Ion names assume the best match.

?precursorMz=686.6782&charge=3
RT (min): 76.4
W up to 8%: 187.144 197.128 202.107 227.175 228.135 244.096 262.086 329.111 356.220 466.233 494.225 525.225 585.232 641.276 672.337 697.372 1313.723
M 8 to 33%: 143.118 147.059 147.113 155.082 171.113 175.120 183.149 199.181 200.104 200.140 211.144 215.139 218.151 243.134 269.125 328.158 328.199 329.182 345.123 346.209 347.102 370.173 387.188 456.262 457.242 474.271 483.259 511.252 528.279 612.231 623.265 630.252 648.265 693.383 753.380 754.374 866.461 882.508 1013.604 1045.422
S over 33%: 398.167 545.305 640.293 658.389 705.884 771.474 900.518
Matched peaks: y5+ at 545.305, y6+ at 658.389, y8+ at 900.518, int. PGNE at 398.167, y7+ at 771.474, y13++ at 705.884, int. PGNELE at 640.293, int. PGN at 269.125, int. PGNEL at 511.252, y4+ at 474.271, b6+ at 648.265, y9+ at 1013.604, y3+ at 346.209, y1+ at 147.113, b3+ at 347.102, b6-H2O+ at 630.252, y4-NH3+ at 457.242, int. TL at 215.139, int. LI-CO at 199.181, y2+ at 218.151, int. EL at 243.134, int. LP-CO at 183.149, int. PG at 155.082, int. LP at 211.144, y3-NH3+ at 329.182, y2-H2O+ at 200.140, int. AQ at 200.104, y5-NH3+ at 528.279, b10+ at 1045.422, y8-H2O+ at 882.508, y3-H2O+ at 328.199, int. C[+71.0371]S at 262.086, int. TL-H2O at 197.128, int. LI at 227.175, y13-NH3++ at 697.372, int. TL-CO at 187.144, int. LEL at 356.220
Peptide call: GDC[+71.0371]STLPGNELELIAQQAK - 0.65
Precursor neutral mass: 2057.013 Da

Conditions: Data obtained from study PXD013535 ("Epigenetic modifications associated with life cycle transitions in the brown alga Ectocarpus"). organism=Ectocarpus siliculosus. Experimental condition: strain: Ec32; material: histones from isolated nuclei; extract: acid-extracted histones, SDS-PAGE gel band, protease digest. Enzyme: trypsin. Spectra were acquired by HCD fragmentation; the instrument was Q Exactive HF-X.